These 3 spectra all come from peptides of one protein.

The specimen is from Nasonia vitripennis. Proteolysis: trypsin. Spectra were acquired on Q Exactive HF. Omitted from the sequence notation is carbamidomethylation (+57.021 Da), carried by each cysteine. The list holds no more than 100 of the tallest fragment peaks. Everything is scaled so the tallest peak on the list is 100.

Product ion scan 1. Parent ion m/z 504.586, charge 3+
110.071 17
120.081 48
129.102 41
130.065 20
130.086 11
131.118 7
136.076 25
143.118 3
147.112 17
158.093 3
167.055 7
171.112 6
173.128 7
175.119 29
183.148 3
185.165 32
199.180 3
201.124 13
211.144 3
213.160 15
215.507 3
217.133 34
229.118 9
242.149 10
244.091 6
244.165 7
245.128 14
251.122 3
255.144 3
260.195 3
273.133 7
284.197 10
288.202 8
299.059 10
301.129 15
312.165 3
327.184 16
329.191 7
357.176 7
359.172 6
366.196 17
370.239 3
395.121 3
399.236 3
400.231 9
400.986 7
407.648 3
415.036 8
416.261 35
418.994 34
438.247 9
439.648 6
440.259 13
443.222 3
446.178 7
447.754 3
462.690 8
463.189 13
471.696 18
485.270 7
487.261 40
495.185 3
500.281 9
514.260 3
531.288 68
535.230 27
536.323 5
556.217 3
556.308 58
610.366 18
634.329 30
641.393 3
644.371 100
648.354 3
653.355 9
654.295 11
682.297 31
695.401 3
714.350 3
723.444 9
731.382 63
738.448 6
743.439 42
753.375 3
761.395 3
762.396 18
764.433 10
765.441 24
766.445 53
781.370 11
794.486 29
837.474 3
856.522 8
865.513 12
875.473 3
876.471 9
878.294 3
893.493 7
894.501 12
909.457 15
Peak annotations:
mz,ion
110.071,imm. H
120.081,imm. F
136.076,imm. Y
158.093,y1-NH3
175.119,y1
255.144,y2-NH3
273.133,a2
301.129,b2
312.165,y3-NH3
329.191,y3
366.196,y7++
400.231,y4
446.178,b3-H2O
487.261,y5
535.230,b4
634.329,y6
682.297,b5
714.350,y7-NH3
731.382,y7
753.375,a6
781.370,b6
Candidates:
1) HYYAFVPFSAGPR, near certain
Probably mixed in: AGKIDAPLVLDQLR (3+, m/z 503.63): y2 288.202, y3 416.261, b5 485.270, y4 531.288, b6 556.308, y5 644.371, y6 743.439, b8 766.445, y7 856.522, b9 865.513

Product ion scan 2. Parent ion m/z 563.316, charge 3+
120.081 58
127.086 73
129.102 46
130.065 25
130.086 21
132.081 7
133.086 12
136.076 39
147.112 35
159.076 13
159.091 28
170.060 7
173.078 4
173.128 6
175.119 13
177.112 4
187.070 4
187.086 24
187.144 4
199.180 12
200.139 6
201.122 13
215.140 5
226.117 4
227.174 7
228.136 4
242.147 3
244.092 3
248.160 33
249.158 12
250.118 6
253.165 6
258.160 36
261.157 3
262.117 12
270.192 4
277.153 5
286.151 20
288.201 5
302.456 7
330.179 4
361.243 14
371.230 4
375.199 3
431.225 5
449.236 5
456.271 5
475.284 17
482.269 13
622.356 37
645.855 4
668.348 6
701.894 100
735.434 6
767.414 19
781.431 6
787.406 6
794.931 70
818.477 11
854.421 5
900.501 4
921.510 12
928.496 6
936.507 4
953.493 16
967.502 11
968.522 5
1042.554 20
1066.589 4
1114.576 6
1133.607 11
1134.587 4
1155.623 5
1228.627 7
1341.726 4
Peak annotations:
mz,ion
120.081,imm. F
129.102,y1-H2O
130.086,y1-NH3
147.112,y1
159.091,imm. W
187.144,LT-CO internal
200.139,NL-CO internal
215.140,LT internal
228.136,NL internal
248.160,y2
258.160,a2
261.157,LF internal
262.117,FN internal
270.192,LR internal
286.151,b2
361.243,y3
375.199,LFN internal
456.271,WLR internal
475.284,y4
482.269,LRPD internal
622.356,y5
701.894,y11++
735.434,y6
767.414,b6
794.931,y12++
921.510,y7
953.493,b7
1066.589,b8
1133.607,y9
Candidates:
1) VWLRPDWLFNLTK, near certain

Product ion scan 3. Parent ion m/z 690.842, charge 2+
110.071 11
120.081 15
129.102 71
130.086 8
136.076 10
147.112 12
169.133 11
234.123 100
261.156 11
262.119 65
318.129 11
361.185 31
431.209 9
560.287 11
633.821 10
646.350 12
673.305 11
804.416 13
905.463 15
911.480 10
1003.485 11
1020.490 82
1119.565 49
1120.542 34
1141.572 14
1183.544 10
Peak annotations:
mz,ion
120.081,imm. F
129.102,y1-H2O
130.086,y1-NH3
147.112,y1
234.123,a2
261.156,y2
262.119,b2
361.185,b3
560.287,y11++
633.821,y12++
646.350,y6
804.416,y8
905.463,y9
1003.485,y10-NH3
1020.490,y10
1119.565,y11
1120.542,b11
Candidates:
1) NFVDTSAAAKDNK, near certain

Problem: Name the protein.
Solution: Cytochrome P450 (100120501, A0A7M6UVW5).

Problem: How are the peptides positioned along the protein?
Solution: VWLRPDWLFNLTK (239-251), NFVDTSAAAKDNK (284-296), HYYAFVPFSAGPR (486-498).

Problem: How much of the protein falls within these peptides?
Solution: 7% (39 of 561 residues).